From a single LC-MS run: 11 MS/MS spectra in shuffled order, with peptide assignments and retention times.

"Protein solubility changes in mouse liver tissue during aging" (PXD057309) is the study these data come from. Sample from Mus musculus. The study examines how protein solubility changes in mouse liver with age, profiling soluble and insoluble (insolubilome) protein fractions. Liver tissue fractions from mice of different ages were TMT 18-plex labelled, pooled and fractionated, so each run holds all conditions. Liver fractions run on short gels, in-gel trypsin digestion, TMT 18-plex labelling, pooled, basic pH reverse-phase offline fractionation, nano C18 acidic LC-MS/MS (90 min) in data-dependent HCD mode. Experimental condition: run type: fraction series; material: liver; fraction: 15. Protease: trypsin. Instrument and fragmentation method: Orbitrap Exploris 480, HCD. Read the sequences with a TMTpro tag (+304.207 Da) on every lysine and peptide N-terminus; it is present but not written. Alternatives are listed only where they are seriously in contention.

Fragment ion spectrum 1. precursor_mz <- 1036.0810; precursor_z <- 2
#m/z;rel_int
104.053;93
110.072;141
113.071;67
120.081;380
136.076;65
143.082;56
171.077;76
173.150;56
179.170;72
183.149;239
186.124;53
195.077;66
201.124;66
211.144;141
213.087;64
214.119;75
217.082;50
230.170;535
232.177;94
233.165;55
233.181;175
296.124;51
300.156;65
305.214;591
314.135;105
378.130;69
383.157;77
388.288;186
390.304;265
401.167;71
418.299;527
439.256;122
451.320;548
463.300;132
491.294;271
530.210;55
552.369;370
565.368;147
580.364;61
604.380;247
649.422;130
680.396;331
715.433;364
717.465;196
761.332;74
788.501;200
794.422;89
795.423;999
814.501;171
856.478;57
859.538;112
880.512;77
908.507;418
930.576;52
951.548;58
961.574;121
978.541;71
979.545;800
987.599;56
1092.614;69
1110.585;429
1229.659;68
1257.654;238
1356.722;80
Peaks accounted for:
104.05	imm M
120.08	imm F
136.08	imm Y
300.16	internal DLA
305.21	cleaved tag
378.13	internal FDD
390.30	a1
418.30	b1
451.32	y1
552.37	y2
565.37	b2
680.40	b3
715.43	y3
795.42	b4
814.50	y4
880.51	a5
908.51	b5
951.55	a6
961.57	y5
979.55	b6
1092.61	y6
1110.59	b7
1229.66	a8
1257.65	b8
1356.72	b9
Peptide: LFDDLAMFVYTK (near certain)
Likely co-fragmented peptide: WLLAAAGVEFEEK (2+, m/z 1036.09): y2 580.36, b2 604.38, b3 717.47, b4 788.50, y4 856.48, b5 859.54, b6 930.58, b7 987.60
tR = 94.4 min

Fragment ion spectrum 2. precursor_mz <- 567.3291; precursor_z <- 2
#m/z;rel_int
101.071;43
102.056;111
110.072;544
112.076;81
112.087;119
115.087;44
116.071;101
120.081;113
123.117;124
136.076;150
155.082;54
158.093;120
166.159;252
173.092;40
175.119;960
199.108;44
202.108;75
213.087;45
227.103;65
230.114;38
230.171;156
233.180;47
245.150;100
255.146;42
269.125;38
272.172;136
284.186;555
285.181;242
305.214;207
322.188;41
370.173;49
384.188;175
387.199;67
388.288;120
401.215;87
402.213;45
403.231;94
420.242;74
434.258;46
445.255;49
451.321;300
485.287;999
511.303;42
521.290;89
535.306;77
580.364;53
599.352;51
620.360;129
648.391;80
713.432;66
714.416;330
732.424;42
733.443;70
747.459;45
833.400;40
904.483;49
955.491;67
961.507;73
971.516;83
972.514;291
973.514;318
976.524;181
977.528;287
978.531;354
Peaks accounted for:
102.06	imm E
112.09	imm R-17
158.09	y1-17
175.12	y1
305.21	cleaved tag
384.19	y3-17
401.22	y3
420.24	b1
521.29	b2
620.36	b3
714.42	y6
733.44	b4
Peptide: DTVLPER (very likely)
tR = 17.4 min

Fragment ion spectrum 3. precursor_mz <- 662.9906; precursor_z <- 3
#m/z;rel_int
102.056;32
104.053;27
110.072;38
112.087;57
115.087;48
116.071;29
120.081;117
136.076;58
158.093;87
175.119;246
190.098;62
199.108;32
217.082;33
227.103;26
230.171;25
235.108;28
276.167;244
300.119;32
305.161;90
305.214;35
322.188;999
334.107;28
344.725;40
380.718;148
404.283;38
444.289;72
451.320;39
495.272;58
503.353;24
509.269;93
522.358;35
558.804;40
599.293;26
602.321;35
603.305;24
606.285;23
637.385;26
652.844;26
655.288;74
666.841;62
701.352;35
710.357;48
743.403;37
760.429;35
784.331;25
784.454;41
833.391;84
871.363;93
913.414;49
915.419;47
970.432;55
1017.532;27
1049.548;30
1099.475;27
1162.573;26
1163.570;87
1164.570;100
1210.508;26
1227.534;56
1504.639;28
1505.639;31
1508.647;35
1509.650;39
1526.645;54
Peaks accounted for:
102.06	imm E
104.05	imm M
112.09	imm R-17
120.08	imm F
158.09	y1-17
175.12	y1
217.08	internal SE
300.12	internal PSD
305.16	y2-17
305.21	cleaved tag
322.19	y2
334.11	internal SMD
380.72	b4^2+
509.27	b6^2+
558.80	b7^2+
602.32	b8^2+
655.29	y5
666.84	b9^2+
701.35	b10-18^2+
710.36	b10^2+
743.40	b4-17
760.43	b4
784.33	y6
833.39	b12^2+
871.36	y7
970.43	y8
1017.53	b6
1099.48	y9
1210.51	y10-17
1227.53	y10
1508.65	y13-18
1509.65	y13-18 M+1
1526.65	y13
Peptide: RPSDQEVSESMDFR (near certain)
tR = 22.2 min

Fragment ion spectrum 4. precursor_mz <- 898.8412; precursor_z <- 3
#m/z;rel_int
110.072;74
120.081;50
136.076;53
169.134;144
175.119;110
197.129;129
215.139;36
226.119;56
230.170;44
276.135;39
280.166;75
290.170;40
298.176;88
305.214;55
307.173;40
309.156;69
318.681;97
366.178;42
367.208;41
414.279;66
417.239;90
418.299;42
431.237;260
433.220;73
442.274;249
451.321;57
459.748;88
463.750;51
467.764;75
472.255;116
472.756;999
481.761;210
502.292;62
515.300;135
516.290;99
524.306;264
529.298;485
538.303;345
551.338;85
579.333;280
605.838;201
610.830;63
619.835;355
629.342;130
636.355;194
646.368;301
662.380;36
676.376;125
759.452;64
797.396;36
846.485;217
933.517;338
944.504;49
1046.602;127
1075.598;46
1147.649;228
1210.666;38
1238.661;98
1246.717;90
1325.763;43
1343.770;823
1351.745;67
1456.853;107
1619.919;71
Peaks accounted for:
110.07	imm H
120.08	imm F
136.08	imm Y
169.13	internal PV-28
175.12	y1
197.13	internal PV
215.14	internal TL
226.12	internal PQ
276.14	internal FQ
280.17	internal PVT-18
290.17	b2^2+
298.18	internal PVT
305.21	cleaved tag
318.68	b3^2+
367.21	b4^2+
414.28	a1
431.24	b5^2+
433.22	y3-17
442.27	b1
472.26	internal PVFQ
472.76	b6-18^2+
481.76	b6^2+
529.30	b7-18^2+
538.30	b7^2+
551.34	a2
579.33	b2
610.83	b8-18^2+
619.84	b8^2+
629.34	y5-17
636.36	b3
646.37	y5
676.38	b9^2+
759.45	y6
846.49	y7
933.52	y8
944.50	b6-18
1046.60	y9
1075.60	b7
1147.65	y10
1210.67	a8
1238.66	b8
1246.72	y11
1325.76	y12-18
1343.77	y12
1351.75	b9
1456.85	y13
1619.92	y14
Peptide: HHGPQTLYLPVTLSSIPVFQR (near certain)
tR = 74.9 min

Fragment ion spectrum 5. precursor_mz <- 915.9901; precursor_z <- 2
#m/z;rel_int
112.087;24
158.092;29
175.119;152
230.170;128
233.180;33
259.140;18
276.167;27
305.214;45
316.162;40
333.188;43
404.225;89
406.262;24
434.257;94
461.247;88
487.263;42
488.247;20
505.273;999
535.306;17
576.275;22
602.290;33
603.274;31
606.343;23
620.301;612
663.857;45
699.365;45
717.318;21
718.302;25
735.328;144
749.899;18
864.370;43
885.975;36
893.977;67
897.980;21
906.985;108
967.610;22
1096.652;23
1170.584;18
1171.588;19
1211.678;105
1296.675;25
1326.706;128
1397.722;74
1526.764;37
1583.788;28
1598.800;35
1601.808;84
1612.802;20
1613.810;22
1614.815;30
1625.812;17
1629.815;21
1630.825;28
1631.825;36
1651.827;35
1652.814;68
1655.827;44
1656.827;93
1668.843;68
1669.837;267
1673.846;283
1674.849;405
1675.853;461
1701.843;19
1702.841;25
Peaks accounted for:
112.09	imm R-17
158.09	y1-17
175.12	y1
259.14	y2-17
276.17	y2
305.21	cleaved tag
316.16	y3-17
333.19	y3
404.23	y4
406.26	a1
434.26	b1
487.26	y5-18
488.25	y5-17
505.27	y5
535.31	b2
602.29	y6-18
603.27	y6-17
606.34	b5^2+
620.30	y6
663.86	b6^2+
699.37	y10^2+
717.32	y7-18
718.30	y7-17
735.33	y7
749.90	b8^2+
864.37	y8
906.99	p-18^2+
967.61	b3
1096.65	b4
1211.68	b5
1296.68	y9
1326.71	b6
1397.72	y10
Peptide: ETKEDDTAGTR (near certain)
tR = 8.8 min

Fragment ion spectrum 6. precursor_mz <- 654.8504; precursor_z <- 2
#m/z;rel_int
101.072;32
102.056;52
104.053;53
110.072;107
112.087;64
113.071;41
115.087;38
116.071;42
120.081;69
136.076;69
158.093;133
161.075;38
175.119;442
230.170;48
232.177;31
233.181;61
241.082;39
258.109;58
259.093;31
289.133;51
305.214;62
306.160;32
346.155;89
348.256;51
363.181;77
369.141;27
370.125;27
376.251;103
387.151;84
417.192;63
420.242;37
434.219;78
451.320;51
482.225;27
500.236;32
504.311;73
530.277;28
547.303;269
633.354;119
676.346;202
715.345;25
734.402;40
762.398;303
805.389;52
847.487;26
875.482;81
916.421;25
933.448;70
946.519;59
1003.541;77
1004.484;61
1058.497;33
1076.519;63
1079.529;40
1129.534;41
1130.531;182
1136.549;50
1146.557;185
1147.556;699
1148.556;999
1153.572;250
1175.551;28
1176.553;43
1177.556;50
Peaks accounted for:
101.07	imm Q
102.06	imm E
104.05	imm M
112.09	imm R-17
158.09	y1-17
175.12	y1
289.13	y2-17
305.21	cleaved tag
306.16	y2
346.16	y3-17
348.26	a1
363.18	y3
369.14	internal QEE-18
376.25	b1
387.15	internal QEE
417.19	y4-17
434.22	y4
500.24	internal QEEL
504.31	b2
530.28	y5-17
547.30	y5
633.35	b3
676.35	y6
734.40	a4
762.40	b4
805.39	y7
847.49	a5
875.48	b5
916.42	y8-17
933.45	y8
946.52	b6
1003.54	b7
Peptide: AQEELAGMR (near certain)
tR = 20.2 min

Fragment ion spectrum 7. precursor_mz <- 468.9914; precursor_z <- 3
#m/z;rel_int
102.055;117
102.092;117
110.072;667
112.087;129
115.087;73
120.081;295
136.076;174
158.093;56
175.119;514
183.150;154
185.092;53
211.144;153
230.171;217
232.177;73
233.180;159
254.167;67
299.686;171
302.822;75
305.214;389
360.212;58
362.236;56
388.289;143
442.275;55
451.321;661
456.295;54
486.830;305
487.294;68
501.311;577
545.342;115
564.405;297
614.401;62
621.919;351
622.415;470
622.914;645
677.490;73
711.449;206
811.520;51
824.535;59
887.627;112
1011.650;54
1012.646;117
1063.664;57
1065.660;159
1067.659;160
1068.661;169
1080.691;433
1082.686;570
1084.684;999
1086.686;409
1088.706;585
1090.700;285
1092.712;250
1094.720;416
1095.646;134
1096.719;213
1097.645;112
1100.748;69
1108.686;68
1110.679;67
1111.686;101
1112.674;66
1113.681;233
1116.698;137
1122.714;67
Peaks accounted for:
112.09	imm R-17
299.69	b3-17^2+
305.21	cleaved tag
362.24	b1
451.32	y1
501.31	b2-17
564.41	y2
677.49	y3
711.45	b4-17
824.54	b5-17
887.63	y5
Peptide: GRPLLLK (near certain)
tR = 33.0 min

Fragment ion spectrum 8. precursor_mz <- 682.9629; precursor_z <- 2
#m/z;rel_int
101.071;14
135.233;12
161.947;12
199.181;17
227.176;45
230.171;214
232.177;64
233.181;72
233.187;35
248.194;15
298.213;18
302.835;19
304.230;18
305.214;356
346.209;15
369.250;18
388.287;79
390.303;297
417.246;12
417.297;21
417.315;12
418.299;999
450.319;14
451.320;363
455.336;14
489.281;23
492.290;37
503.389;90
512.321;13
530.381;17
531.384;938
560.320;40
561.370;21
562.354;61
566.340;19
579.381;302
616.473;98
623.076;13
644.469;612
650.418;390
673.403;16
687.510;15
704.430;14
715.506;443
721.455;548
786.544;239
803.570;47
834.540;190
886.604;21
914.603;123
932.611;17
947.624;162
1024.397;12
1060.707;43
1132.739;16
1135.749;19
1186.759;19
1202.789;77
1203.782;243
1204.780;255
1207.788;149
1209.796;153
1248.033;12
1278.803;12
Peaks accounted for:
101.07	imm Q
199.18	internal LI-28
227.18	internal LI
298.21	internal LIA
305.21	cleaved tag
369.25	internal LIAA
390.30	a1
418.30	b1
451.32	y1
503.39	a2
531.38	b2
561.37	y2-18
562.35	y2-17
579.38	y2
616.47	a3
644.47	b3
650.42	y3
687.51	a4
704.43	y4-17
715.51	b4
721.46	y4
786.54	b5
834.54	y5
886.60	a6
914.60	b6
947.62	y6
Peptide: LLIAAQK (near certain)
tR = 47.0 min

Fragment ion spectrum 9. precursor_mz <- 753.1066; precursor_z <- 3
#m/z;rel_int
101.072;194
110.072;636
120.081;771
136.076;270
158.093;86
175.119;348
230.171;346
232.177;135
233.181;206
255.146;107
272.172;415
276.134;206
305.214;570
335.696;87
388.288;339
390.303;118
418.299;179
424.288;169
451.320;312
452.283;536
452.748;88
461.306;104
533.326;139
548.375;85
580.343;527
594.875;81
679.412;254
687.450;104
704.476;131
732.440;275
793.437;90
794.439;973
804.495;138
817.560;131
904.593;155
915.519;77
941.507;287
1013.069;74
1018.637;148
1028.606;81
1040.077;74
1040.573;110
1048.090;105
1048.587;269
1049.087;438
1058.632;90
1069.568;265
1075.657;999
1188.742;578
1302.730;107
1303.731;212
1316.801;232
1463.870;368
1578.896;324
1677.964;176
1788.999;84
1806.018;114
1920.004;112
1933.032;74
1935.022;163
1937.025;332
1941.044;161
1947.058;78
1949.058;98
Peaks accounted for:
101.07	imm Q
120.08	imm F
158.09	y1-17
175.12	y1
255.15	y2-17
272.17	y2
276.13	internal FQ
305.21	cleaved tag
424.29	a1
452.28	b1
580.34	b2
594.88	y8^2+
679.41	b3
687.45	y3-17
704.48	y3
732.44	y10^2+
794.44	b4
817.56	y4
904.59	y5
941.51	b5
1018.64	y6
1058.63	y7-17
1069.57	b6
1075.66	y7
1188.74	y8
1316.80	y9
1463.87	y10
1578.90	y11
1677.96	y12
1789.00	y13-17
1806.02	y13
Peptide: FQVDFQLGNSLKPR (near certain)
tR = 66.9 min

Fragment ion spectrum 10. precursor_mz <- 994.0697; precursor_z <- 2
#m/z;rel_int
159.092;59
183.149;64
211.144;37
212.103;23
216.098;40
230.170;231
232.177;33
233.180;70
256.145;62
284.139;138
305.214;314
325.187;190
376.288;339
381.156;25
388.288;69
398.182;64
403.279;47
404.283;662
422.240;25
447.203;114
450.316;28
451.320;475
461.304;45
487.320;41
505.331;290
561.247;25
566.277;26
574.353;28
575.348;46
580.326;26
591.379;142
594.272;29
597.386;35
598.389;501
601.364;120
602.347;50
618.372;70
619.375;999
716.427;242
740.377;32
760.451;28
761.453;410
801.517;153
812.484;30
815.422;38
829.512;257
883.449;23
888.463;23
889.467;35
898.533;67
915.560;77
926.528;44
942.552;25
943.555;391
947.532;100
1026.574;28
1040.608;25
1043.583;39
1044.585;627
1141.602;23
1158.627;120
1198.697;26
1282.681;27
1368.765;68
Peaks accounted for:
159.09	imm W
183.15	internal PI-28
211.14	internal PI
212.10	internal NP
216.10	internal TN
256.15	internal PW-28
284.14	internal PW
305.21	cleaved tag
325.19	internal NPI
376.29	a1
398.18	internal NPW
404.28	b1
422.24	internal PINP
447.20	internal PWY
451.32	y1
487.32	b2-18
505.33	b2
561.25	internal NPWY
591.38	a3
594.27	internal PWYF
598.39	y2
601.36	b3-18
602.35	b3-17
619.38	b3
716.43	b4
761.45	y3
801.52	a5
812.48	b5-17
829.51	b5
915.56	a6
926.53	b6-17
943.56	b6
947.53	y4
1040.61	b7
1044.59	y5
1141.60	y6-17
1158.63	y6
1368.77	y8
Peptide: VTNPINPWYFK (near certain)
tR = 70.9 min

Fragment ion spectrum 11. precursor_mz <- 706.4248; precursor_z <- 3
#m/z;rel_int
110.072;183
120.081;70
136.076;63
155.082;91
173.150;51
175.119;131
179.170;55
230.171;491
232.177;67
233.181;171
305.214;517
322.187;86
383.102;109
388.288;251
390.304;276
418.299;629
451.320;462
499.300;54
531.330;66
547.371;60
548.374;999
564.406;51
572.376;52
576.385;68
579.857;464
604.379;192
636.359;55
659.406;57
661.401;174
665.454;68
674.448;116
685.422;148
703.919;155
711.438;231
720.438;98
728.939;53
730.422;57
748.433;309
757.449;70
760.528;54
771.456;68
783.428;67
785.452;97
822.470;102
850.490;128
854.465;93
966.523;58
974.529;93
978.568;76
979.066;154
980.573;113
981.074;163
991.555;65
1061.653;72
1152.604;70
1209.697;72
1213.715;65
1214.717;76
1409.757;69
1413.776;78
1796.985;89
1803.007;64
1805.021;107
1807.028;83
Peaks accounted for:
136.08	imm Y
305.21	cleaved tag
390.30	a1
418.30	b1
451.32	y1
548.37	y2
572.38	y4^2+
576.39	a2
604.38	b2
659.41	internal PEK
661.40	b3
685.42	y6^2+
703.92	b7^2+
711.44	y3
720.44	a4
728.94	y7^2+
730.42	b4-18
748.43	b4
757.45	y8^2+
785.45	b8^2+
822.47	internal PEKY
850.49	y9^2+
974.53	b6
Peptide: LWGSPEKYPK (near certain)
tR = 43.6 min